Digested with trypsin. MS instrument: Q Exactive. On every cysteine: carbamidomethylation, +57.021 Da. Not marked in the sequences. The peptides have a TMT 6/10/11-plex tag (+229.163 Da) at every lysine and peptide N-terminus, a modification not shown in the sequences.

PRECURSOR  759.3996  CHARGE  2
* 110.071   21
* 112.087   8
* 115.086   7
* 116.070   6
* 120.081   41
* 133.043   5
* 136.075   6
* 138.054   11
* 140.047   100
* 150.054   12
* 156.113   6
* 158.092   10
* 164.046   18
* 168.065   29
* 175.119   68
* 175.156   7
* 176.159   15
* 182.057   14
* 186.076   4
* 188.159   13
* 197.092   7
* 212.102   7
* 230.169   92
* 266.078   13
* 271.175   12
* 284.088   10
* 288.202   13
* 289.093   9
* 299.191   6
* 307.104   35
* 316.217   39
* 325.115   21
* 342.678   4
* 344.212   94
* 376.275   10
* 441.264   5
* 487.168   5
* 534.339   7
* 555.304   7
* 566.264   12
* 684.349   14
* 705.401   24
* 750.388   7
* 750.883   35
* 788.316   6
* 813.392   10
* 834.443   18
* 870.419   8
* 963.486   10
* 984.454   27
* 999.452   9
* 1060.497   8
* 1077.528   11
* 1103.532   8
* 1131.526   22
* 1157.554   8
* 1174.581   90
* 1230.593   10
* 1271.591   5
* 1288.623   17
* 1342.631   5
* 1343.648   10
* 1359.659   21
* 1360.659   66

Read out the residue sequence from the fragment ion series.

Precursor (2+) at m/z 759.3996: neutral mass 1516.785 Da.

Start at 19.018 (water plus a proton) and follow the y series from the C-terminus:
y1 175.119: +156.101 = R
y2 288.202: +113.083 = L/I
y4 534.339: +246.137 = a gap, perhaps F + V
y6 705.401: +171.062 = a gap, perhaps G + N
y7 834.443: +129.042 = E
y8 963.486: +129.043 = E
y9 1077.528: +114.042 = N
y10 1174.581: +97.053 = P
From the last y ion up to MH+: 343.21 = N with the terminal +229.16

Reading the b ions from the N-terminus, with a proton (1.007) as the start:
b1 344.212: +343.205 = N with the terminal +229.16
b2 441.264: +97.052 = P
b3 555.304: +114.040 = N
b4 684.349: +129.045 = E
b5 813.392: +129.043 = E
b6 870.419: +57.027 = G
b7 984.454: +114.035 = N
b8 1131.526: +147.072 = F
b9 1230.593: +99.067 = V
End of the b ladder to MH+ - H2O: 269.19 = a gap, perhaps L/I + R

Assigned peptide NPNEEGNFVLR, theoretical mass 1516.784 Da. The steps do not tell L from I, so the letters chosen there are not shown by the ladders.

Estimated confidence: 0.99
What each peak is: 112.087 is imm(R-NH3), 120.081 is imm(F), 158.092 is y1-NH3, 175.119 is y1, 212.102 is internal-PN, 230.169 is intact tag, 271.175 is y2-NH3, 288.202 is y2, 316.217 is a1, 344.212 is b1, 441.264 is b2, 534.339 is y4, 555.304 is b3, 684.349 is b4, 705.401 is y6, 750.388 is parent-H2O 2+, 750.883 is parent-NH3 2+, 813.392 is b5, 834.443 is y7, 870.419 is b6, 963.486 is y8, 984.454 is b7, 1060.497 is y9-NH3, 1077.528 is y9, 1103.532 is a8, 1131.526 is b8, 1157.554 is y10-NH3, 1174.581 is y10, 1230.593 is b9